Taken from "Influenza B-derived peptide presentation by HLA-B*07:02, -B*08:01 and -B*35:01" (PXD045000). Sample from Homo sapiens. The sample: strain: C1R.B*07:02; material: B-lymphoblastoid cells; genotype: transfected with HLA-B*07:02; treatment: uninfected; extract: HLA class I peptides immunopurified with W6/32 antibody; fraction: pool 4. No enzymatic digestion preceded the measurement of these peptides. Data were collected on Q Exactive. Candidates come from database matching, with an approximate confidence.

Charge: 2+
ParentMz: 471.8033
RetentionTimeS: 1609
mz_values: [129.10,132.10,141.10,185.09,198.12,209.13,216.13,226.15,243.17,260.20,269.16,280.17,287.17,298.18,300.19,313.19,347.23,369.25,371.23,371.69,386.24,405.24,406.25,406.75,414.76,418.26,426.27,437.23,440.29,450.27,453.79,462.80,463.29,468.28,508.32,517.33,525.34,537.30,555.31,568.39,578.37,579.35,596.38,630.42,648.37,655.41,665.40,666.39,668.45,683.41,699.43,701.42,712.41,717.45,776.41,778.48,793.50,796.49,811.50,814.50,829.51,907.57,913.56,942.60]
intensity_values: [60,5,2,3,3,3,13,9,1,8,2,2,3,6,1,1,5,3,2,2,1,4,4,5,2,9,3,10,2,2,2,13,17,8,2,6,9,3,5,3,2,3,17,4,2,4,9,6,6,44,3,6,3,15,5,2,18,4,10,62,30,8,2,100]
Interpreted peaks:
- 132.10: y1
- 260.20: y2
- 347.23: y3
- 418.26: y4
- 517.33: y5
- 630.42: y6
- 717.45: y7
- 814.50: y8
- 226.15: b2
- 313.19: b3
- 426.27: b4
- 525.34: b5
- 596.38: b6
- 683.41: b7
- 811.50: b8
- 406.25: b8++
- 243.17: y2-NH3
- 699.43: y7-H2O
- 796.49: y8-H2O
- 209.13: b2-NH3
- 508.32: b5-NH3
- 578.37: b6-H2O
- 579.35: b6-NH3
- 665.40: b7-H2O
- 666.39: b7-NH3
- 793.50: b8-H2O
- 568.39: a6
- 655.41: a7
- 462.80: parent-H2O++
- 463.29: parent-NH3++
- 942.60: parent
- 185.09: PS internal
- 198.12: SK-H2O internal
- 216.13: SK internal
- 269.16: ASK-H2O internal
- 280.17: PSL-H2O internal
- 287.17: ASK internal
- 298.18: PSL internal
- 300.19: SLV internal
- 371.23: SLVA internal
- 386.24: VASK internal
- 468.28: PSLVA internal
- 555.31: PSLVAS internal
Best match: KPSLVASKL - 99%
Theoretical neutral mass: 941.5910 Da
Error: +1.1 ppm
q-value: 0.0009
Measured neutral mass: 941.592 Da